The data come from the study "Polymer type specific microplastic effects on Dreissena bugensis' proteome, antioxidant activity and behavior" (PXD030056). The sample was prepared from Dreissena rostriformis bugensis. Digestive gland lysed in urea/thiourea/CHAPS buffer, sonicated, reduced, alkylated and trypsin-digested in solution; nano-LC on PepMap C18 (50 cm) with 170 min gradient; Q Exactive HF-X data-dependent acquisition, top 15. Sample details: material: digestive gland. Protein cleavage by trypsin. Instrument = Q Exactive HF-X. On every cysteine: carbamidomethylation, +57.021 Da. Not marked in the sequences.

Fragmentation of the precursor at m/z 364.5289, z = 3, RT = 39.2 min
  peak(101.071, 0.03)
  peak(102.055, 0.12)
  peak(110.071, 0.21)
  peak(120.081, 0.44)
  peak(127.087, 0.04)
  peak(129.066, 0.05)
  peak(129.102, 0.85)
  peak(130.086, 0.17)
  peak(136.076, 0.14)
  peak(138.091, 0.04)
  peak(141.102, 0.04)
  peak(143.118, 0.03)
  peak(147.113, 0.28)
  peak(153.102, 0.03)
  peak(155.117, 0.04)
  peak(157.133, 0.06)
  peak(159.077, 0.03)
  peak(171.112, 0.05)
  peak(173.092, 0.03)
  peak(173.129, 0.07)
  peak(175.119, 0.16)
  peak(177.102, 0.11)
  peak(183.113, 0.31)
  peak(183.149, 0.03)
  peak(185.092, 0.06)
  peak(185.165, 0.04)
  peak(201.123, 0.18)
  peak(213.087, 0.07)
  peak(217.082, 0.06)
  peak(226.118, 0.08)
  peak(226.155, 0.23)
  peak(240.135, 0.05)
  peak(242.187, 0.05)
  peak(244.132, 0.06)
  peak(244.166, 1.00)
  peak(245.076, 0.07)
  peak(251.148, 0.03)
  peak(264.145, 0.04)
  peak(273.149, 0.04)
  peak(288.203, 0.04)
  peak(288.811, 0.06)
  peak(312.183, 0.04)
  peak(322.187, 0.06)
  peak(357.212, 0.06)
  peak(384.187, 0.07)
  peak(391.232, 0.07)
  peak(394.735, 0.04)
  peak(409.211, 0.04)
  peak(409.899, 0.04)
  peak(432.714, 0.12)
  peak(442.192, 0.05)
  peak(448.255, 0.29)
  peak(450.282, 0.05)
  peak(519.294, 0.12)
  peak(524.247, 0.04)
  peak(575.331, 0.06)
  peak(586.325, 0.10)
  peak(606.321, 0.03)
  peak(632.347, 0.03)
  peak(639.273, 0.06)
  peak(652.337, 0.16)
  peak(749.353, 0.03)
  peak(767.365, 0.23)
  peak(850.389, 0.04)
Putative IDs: {"LKDESAGFPK": "99%"}
Precursor error: -0.9 ppm; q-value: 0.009; Order not shown by the fragments: L1-K2
Fragment ions: 102.055 is Imm-E, 120.081 is Imm-F, 129.102 is y1-H2O, 130.086 is y1-NH3, 147.113 is y1, 226.155 is y2-H2O, 242.187 is b2, 244.166 is y2, 357.212 is b3, 391.232 is y3, 448.255 is y4, 519.294 is y5, 606.321 is y6, 850.389 is y8